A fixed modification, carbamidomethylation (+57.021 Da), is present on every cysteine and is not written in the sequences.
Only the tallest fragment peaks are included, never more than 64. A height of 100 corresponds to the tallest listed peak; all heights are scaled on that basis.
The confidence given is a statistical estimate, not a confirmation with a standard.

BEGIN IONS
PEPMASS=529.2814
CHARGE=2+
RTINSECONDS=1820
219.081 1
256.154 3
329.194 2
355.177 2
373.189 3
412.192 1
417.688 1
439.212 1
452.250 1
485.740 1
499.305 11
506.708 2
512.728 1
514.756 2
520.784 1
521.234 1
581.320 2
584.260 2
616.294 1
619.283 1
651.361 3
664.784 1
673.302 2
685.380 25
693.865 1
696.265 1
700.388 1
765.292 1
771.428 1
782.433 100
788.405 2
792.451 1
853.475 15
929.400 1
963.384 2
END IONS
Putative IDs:
  GFAPWGIGPR (almost certain, 99%)
PTMs: none | Molecular formula: C51H72N14O11 | Monoisotopic mass: 1056.5505 Da | Error: -2.1 ppm | Intensity explained: 80% | Backbone bonds with an ion: 6 of 9 | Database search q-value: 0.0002 | Precursor neutral mass: 1056.548 Da | Order not fixed by the main ion series: G1-F2, G8-R10
Explained peaks: y7 = 782.433 | y6 = 685.380 | y8 = 853.475 | y5 = 499.305 | b4 = 373.189 | b4-18 = 355.177 | y3 = 329.194 | b6 = 616.294

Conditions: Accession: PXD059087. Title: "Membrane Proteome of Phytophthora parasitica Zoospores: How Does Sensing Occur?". Sample: Phytophthora nicotianae. The sample: material: zoospore flagella membrane fraction; time: zoospore stage; medium: V8 liquid medium, then 2% water agar for 7 days, zoospores released in water; extract: membrane-enriched (Mem-PER), SDS-PAGE gel band in-gel tryptic digest. The proteins were cleaved with trypsin. The instrument in this experiment was timsTOF Pro.